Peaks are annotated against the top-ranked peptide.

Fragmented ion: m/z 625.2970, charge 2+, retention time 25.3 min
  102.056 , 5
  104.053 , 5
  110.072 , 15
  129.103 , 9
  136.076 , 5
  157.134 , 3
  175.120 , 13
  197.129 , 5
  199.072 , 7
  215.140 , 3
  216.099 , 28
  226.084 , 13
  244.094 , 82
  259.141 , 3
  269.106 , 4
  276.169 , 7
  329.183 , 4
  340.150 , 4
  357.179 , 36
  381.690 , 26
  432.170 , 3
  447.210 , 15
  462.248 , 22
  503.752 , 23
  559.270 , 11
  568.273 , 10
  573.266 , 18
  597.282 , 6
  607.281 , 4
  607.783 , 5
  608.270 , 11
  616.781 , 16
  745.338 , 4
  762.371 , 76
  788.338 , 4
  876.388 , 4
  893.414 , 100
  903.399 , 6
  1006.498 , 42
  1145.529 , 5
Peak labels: y1 +R 175.120 | y2 +T 276.169 | y3 +W 462.248 | y5 +HY 762.371 | y5 2+ 381.690 | y6 +M 893.414 | y6 2+ 447.210 | y7 +I 1006.498 | y7 2+ 503.752 | y8 2+ +E 568.273 | b2 +NE 244.094 | b3 +I 357.179 | b6 +MHY 788.338 | y2-NH3 259.141 | y6-NH3 876.388 | y8-H2O 2+ 559.270 | b2-H2O 226.084 | b3-NH3 340.150 | a2 216.099 | a3 329.183 | prec-NH3 2+ 616.781 | internal-MH 269.106 | internal-MHY 432.170 | immonium E 102.056 | immonium M 104.053 | immonium H 110.072 | immonium Y 136.076
Matches:
1. NEIMHYWTR (confidence 0.99)
Formula: C56H80N16O15S; Monoisotopic mass: 1248.5710 Da; Error: +6.8 ppm; Intensity explained: 87%; Measured neutral mass: 1248.579 Da; Specificity: one end was not made by the enzyme; Order not shown by the fragments: H5-Y6

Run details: The sample originates from Desulfofundulus sp. TPOSR. Digestion protease: trypsin. Instrument: Orbitrap Exploris 480; fragmentation: HCD.